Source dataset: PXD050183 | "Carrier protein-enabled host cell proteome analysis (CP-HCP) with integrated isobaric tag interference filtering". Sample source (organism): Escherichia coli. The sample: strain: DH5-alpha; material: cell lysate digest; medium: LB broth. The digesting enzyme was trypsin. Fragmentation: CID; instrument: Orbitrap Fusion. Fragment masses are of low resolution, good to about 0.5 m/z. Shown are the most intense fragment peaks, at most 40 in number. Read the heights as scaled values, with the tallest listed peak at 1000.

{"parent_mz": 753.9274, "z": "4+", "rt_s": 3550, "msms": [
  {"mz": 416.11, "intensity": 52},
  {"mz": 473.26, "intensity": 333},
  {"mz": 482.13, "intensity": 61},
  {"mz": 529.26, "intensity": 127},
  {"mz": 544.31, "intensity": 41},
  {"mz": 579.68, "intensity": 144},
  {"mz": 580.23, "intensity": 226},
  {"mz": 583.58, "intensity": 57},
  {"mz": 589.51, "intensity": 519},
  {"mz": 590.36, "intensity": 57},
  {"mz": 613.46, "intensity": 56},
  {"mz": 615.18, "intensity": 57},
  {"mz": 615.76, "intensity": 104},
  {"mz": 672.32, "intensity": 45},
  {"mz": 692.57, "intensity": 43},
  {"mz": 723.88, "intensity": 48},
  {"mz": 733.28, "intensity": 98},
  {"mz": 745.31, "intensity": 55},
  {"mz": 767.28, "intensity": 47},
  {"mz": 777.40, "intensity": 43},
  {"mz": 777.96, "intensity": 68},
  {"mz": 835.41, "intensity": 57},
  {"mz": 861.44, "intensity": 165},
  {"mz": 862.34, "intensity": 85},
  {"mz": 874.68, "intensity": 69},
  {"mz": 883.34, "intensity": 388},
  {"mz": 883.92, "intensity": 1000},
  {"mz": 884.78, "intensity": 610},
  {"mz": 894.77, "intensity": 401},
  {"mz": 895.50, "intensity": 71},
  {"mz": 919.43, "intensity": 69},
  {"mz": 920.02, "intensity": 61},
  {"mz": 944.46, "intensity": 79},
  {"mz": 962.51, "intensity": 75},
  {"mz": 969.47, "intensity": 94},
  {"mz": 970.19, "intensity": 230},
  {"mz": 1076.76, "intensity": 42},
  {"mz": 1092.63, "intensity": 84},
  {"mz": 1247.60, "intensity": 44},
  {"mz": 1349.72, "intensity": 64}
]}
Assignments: {"589.51": "y14^3", "692.57": "y10^2", "733.28": "y4-NH3", "777.40": "y12^2", "861.44": "b5", "862.34": "b5 13C", "883.34": "y14^2", "944.46": "b6-H2O", "962.51": "b6", "969.47": "y16^2", "1076.76": "y18^2", "1247.60": "b9"}
Putative IDs:
- [+229.1629]-FQQEVTITAPN[+0.9840]GLHTRPAAQFVK[+229.1629] - highly likely
PTMs: a TMT 6/10/11-plex tag on the N-terminus, deamidation on N11 and a TMT 6/10/11-plex tag on K23; Molecular formula: C131[13C]8H220N34[15N]2O38; Precursor error: +6.9 ppm; Matched intensity: 28%; From protein: Phosphocarrier protein HPr (ptsH, P0AA06); Protein positions: 2-24; Organism: Escherichia coli; Residues the ladder does not order: F1-V5, T8-A9, P10-N11, G12-L13, H14-K23